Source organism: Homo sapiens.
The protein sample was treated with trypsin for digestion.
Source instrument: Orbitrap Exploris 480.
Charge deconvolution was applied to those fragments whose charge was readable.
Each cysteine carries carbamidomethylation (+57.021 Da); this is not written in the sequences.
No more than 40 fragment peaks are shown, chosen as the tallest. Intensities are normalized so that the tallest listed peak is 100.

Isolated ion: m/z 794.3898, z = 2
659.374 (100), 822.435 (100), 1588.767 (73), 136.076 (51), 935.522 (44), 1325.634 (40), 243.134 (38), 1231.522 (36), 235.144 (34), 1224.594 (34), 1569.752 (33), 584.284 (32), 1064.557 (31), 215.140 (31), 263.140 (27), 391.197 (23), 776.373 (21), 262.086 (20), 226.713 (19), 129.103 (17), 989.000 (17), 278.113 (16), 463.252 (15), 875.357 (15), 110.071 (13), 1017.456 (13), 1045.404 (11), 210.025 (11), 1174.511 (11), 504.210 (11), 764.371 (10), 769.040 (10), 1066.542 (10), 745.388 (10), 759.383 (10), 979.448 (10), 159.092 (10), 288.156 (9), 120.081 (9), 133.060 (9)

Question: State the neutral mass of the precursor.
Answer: Taking the proton mass 1.00728 off the m/z and then multiplying by 2 gives 1586.765 Da.

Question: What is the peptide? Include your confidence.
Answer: VYTCEIYPVSATGK
Match confidence: secure, 99%

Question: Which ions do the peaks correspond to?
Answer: 463.252 y5, 659.374 y7, 822.435 y8, 935.522 y9, 1064.557 y10, 1224.594 y11, 1325.634 y12, 263.140 b2, 129.103 y1-H2O, 288.156 y3-NH3, 235.144 a2, 215.140 internal EI-CO, 243.134 internal EI, 262.086 internal TC, 504.210 internal TCEI, 136.076 Imm-Y